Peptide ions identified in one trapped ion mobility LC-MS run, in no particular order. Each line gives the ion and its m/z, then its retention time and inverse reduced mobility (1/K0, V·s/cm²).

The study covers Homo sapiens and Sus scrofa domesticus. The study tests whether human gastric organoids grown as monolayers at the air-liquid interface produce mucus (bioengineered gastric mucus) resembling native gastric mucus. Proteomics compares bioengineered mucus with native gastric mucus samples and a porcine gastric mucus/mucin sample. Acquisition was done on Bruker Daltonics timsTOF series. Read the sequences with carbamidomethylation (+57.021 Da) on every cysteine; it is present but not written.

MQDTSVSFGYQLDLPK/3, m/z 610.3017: 47.3 min, 1/K0 0.848
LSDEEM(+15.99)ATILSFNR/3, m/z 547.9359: 50.9 min, 1/K0 0.794
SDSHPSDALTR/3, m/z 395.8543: 8.3 min, 1/K0 0.729
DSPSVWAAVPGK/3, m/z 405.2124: 31.5 min, 1/K0 0.730
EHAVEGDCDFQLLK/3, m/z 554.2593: 33.1 min, 1/K0 0.755
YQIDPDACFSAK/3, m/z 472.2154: 31.0 min, 1/K0 0.767
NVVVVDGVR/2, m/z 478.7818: 20.5 min, 1/K0 0.794
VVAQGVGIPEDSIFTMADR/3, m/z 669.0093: 51.5 min, 1/K0 0.836
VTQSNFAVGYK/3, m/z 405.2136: 22.3 min, 1/K0 0.693
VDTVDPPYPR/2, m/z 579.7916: 22.4 min, 1/K0 0.848
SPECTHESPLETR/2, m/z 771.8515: 14.4 min, 1/K0 0.977
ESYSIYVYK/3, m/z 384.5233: 29.1 min, 1/K0 0.709
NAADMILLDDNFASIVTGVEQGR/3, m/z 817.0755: 72.2 min, 1/K0 1.014
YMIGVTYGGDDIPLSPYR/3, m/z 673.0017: 50.8 min, 1/K0 0.894
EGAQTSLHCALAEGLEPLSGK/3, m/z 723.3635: 45.3 min, 1/K0 0.849
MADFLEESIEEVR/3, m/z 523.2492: 50.8 min, 1/K0 0.804
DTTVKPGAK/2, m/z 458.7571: 2.3 min, 1/K0 0.794
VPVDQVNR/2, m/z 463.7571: 9.9 min, 1/K0 0.781
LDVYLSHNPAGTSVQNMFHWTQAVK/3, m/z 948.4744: 60.0 min, 1/K0 1.103
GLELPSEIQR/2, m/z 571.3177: 33.1 min, 1/K0 0.848
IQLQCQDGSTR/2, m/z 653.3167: 13.7 min, 1/K0 0.880
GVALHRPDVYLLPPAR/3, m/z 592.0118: 39.1 min, 1/K0 0.809
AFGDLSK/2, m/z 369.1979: 13.7 min, 1/K0 0.710
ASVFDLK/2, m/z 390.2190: 26.7 min, 1/K0 0.721
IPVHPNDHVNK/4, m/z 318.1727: 11.1 min, 1/K0 0.646
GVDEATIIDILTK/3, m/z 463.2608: 58.3 min, 1/K0 0.744
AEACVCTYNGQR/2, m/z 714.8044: 13.6 min, 1/K0 0.922
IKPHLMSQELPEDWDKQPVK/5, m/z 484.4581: 38.2 min, 1/K0 0.766
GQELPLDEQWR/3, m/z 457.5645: 34.7 min, 1/K0 0.731